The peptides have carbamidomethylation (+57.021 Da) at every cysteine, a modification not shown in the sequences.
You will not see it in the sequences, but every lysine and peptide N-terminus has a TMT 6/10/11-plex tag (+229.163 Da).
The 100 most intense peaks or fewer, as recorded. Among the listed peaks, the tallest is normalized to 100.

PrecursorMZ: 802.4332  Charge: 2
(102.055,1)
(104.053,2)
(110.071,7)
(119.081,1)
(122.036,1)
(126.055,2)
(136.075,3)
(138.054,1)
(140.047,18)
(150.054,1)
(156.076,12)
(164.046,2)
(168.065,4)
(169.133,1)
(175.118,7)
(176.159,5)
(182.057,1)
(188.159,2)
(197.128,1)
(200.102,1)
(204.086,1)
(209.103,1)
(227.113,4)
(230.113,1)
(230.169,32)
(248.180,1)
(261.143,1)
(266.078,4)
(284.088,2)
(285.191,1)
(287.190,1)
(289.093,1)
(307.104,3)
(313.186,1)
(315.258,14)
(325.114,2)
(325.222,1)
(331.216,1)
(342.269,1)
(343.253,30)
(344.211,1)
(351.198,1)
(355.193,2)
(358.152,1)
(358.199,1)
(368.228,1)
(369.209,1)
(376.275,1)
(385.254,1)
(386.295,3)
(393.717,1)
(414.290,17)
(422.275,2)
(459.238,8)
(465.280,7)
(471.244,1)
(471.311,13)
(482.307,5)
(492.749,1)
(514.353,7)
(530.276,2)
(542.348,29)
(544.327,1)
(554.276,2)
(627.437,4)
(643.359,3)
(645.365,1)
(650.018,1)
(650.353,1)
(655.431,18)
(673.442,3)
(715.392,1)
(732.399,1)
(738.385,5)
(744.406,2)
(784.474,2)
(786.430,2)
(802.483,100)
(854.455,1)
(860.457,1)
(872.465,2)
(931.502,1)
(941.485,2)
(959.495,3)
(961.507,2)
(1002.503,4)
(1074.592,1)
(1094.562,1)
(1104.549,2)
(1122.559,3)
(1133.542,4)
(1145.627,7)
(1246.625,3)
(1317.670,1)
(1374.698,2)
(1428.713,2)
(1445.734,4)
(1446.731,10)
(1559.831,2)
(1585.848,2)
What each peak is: 175.118: y1 +R; 385.254: y3 +PI; 482.307: y4 +P; 645.365: y5 +Y; 732.399: y6 +S; 860.457: y7 +Q; 961.507: y8 +T; 1074.592: y9 +L; 1145.627: y10 +A; 1317.670: y12 +GD; 287.190: b1 +G; 344.211: b2 +G; 459.238: b3 +D; 530.276: b4 +A; 643.359: b5 +L; 744.406: b6 +T; 872.465: b7 +Q; 959.495: b8 +S; 1122.559: b9 +Y; 368.228: y3-NH3; 465.280: y4-NH3; 854.455: b7-H2O; 941.485: b8-H2O; 1104.549: b9-H2O; 931.502: a8; 1094.562: a9; 136.075: immonium Y; 230.169: whole tag
Suggested sequence: GGDALTQSYPPIR
Est. probability: 99%
Elemental formula: C68[13C]4H115N18[15N]O22
Precursor error: -3.1 ppm
Bonds covered: 11 of 12
Protein match: Uncharacterized protein (NEMVEDRAFT_v1g20232, A7S157)
Residues: 656-668
Organism: Nematostella vectensis
Order not fixed by the main ion series: P11-I12

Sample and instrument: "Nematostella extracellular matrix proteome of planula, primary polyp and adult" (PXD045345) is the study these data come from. Derived from Nematostella vectensis. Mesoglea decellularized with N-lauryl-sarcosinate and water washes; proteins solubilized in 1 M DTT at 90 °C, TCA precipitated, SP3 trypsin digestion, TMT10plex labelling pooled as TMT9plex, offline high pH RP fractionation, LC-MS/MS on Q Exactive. Sample details: material: decellularized mesoglea (extracellular matrix). The protein sample was treated with trypsin for digestion. Mass spectrometer: Q Exactive.